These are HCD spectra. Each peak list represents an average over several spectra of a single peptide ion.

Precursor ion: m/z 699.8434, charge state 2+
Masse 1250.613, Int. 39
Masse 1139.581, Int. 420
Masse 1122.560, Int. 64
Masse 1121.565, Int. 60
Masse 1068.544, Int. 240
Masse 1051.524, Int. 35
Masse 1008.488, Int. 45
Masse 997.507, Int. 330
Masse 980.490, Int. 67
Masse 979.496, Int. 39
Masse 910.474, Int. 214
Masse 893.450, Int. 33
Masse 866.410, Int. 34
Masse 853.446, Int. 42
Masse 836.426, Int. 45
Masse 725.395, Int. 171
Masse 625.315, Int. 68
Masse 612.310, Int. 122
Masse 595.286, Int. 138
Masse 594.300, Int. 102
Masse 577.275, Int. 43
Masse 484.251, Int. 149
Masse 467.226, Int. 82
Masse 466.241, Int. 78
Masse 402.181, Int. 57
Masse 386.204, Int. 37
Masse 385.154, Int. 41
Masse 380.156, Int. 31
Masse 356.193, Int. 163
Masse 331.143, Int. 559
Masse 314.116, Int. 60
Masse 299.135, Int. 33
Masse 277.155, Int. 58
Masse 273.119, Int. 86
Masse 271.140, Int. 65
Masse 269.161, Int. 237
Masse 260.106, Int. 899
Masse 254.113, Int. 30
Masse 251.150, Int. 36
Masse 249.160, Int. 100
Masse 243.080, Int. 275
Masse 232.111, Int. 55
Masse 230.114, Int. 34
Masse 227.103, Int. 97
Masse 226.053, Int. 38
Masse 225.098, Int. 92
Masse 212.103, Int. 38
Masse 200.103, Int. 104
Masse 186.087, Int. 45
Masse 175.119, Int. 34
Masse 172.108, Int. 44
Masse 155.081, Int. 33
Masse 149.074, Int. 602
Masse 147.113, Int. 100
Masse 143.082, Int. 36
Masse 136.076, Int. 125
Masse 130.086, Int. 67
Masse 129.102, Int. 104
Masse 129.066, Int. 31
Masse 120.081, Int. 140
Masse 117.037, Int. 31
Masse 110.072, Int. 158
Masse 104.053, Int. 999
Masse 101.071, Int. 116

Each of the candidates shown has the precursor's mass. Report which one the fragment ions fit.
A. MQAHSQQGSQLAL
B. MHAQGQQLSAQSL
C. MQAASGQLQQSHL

The peptide is MQAASGQLQQSHL (C).

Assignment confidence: high
Peak annotations:
ion	m/z
immonium M	104.053
b_2	260.106
b_3	331.143
y_11	1139.581
y_9	997.507
b_2-NH3	243.080
y_10	1068.544
y_2	269.161
y_8	910.474
y_6	725.395
y_3	356.193
immonium H	110.072
y_4	484.251
y_5-NH3	595.286
y_5	612.310
immonium Q	101.071
int. QA	200.103
y_5-H2O	594.300
int. SH	225.098
int. SGQ	273.119
y_4-NH3	467.226
y_4-H2O	466.241
int. QAA	271.140
y_11-NH3	1122.560
y_11-H2O	1121.565
b_3-NH3	314.116
b_4	402.181
a_2	232.111
int. GQ	186.087
y_7-NH3	836.426
int. QA-CO	172.108
y_7	853.446
b_4-NH3	385.154
y_9-H2O	979.496
y_12-NH3	1250.613
int. AAS-H2O	212.103
int. SGQL	386.204
int. AA	143.082
y_2-H2O	251.150
y_10-NH3	1051.524
int. AAS	230.114
y_8-NH3	893.450